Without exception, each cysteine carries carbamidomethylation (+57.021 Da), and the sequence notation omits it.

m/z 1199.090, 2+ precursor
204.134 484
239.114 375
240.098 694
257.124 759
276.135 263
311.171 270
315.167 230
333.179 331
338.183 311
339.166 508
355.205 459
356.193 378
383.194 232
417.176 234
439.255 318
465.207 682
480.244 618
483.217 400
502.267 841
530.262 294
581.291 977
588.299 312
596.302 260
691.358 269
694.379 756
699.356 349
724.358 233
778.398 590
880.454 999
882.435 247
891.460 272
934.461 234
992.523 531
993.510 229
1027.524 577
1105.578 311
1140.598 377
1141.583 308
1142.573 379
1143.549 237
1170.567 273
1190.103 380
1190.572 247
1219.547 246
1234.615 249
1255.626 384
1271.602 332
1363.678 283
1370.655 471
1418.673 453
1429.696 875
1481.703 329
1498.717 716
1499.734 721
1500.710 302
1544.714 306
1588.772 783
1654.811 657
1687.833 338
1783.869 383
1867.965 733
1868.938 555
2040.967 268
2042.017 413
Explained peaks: 204.13 y2 +GK; 333.18 y3 +E; 480.24 y4 +F; 581.29 y5 +T; 694.38 y6 +L; 880.45 y7 +W; 1027.52 y8 +F; 1140.60 y9 +L; 1255.63 y10 +D; 1370.66 y11 +D; 1498.72 y12 +Q; 1654.81 y14 +GV; 1783.87 y15 +E; 2040.97 y18 +SGL; 257.12 b2 +QQ; 356.19 b3 +V; 315.17 y3-H2O; 1481.70 y12-NH3; 239.11 b2-H2O; 240.10 b2-NH3; 338.18 b3-H2O; 339.17 b3-NH3; 483.22 b5-NH3; 596.30 b6-NH3; 724.36 b7-H2O
Call: QQVSGLEGVQDDLFWLTFEGK as its M+1 isotope
ID confidence: good
Calculated monoisotopic mass: 2395.1696 Da
Matched intensity: 45%
Protein: Ubiquitin-like protein ISG15 (ISG15, P05161)
Location: 109-129
Order not fixed by the main ion series: S4-L6, G8-V9, G20-K21

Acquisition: The sample was sourced from Homo sapiens. Sample conditions: strain: OVISE; material: cultured cells; genotype: ARID1A mutant with tet-inducible wild-type ARID1A; treatment: doxycycline (ARID1A induction); dose: 1 µg/ml; time: 96 h; medium: RPMI 1640 with 10% fetal calf serum. Peptides were produced with trypsin as the protease. Fragmentation type: HCD.